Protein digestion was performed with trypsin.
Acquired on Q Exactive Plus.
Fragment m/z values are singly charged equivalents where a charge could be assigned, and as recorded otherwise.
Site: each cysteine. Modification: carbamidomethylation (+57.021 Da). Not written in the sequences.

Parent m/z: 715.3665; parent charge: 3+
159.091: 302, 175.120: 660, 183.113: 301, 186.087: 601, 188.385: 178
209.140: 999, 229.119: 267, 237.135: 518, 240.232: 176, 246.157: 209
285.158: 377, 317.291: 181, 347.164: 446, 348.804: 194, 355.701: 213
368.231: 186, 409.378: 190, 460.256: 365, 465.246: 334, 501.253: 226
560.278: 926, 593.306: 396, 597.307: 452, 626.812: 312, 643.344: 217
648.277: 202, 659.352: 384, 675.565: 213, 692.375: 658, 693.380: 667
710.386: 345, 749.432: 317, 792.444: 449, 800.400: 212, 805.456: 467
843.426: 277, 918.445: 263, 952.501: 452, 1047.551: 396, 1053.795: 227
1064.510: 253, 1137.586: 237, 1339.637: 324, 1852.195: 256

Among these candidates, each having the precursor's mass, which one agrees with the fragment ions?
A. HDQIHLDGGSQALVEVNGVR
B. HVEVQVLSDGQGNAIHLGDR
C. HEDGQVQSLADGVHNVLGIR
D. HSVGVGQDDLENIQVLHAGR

It is B, HVEVQVLSDGQGNAIHLGDR.

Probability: 0.99
Fragment ions:
175.120,y1
186.087,int(GQ)
209.140,a2
229.119,int(VE)
237.135,b2
347.164,y3
355.701,y6++
460.256,y4
465.246,b4
560.278,y11-H2O++
593.306,b5
597.307,y5
626.812,y12++
692.375,b6
693.380,y6-NH3
710.386,y6
805.456,b7
952.501,y9
1137.586,y11
1339.637,y13